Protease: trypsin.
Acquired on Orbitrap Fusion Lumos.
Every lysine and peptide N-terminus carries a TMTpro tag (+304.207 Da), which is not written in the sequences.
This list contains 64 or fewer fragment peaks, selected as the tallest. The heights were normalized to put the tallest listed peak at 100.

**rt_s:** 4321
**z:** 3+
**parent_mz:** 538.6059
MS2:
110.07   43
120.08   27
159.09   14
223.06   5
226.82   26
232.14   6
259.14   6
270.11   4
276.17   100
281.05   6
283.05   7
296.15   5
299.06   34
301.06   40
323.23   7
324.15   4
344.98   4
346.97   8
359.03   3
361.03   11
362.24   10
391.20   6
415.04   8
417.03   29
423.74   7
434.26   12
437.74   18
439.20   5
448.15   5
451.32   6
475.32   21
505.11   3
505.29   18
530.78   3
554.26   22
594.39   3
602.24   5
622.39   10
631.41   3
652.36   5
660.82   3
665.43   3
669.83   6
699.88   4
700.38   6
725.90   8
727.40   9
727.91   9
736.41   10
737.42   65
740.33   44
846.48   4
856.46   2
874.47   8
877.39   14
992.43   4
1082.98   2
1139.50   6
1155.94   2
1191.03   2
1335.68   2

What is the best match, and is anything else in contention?
GLFDHWYDTR
Match confidence: 0.99

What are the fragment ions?
* 276.17 = y2
* 737.42 = b4
* 740.33 = y5
* 110.07 = immonium H
* 120.08 = immonium F
* 554.26 = y4
* 475.32 = b2
* 437.74 = b5^2
* 877.39 = y6
* 159.09 = immonium W
* 622.39 = b3
* 362.24 = b1
* 874.47 = b5
* 669.83 = b8^2
* 1139.50 = y8
* 391.20 = y3
* 259.14 = y2-NH3
* 439.20 = y6^2
* 602.24 = internal-DHWY
* 296.15 = internal-HW-CO
* 846.48 = a5
* 992.43 = y7
* 324.15 = internal-HW
* 660.82 = b8-H2O^2
* 530.78 = b6^2
* 594.39 = a3
* 856.46 = b5-H2O